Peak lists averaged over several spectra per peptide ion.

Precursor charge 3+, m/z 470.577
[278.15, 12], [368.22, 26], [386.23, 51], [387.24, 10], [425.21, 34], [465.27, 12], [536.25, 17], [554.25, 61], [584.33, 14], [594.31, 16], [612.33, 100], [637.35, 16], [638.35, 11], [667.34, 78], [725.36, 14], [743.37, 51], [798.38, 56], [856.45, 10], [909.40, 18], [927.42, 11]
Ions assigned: y2 (278.15) | y3 (425.21) | y4 (554.25) | y5 (667.34) | y6 (798.38) | y7 (927.42) | b4 (386.23) | b6 (612.33) | b7 (743.37) | b8 (856.45) | y4-H2O (536.25) | y7-H2O (909.40) | b4-H2O (368.22) | b5-H2O (465.27) | b6-H2O (594.31) | b7-H2O (725.36) | a6 (584.33) | b4 isotope (387.24)
Matches:
- KGVTPEMLEFMK | 0.99
PTMs: none; Theoretical neutral mass: 1408.7094 Da; Explained intensity: 96%; Order not shown by the fragments: K1-T4, M11-K12

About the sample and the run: Sample source (organism): Zea mays. Fragmented using CID.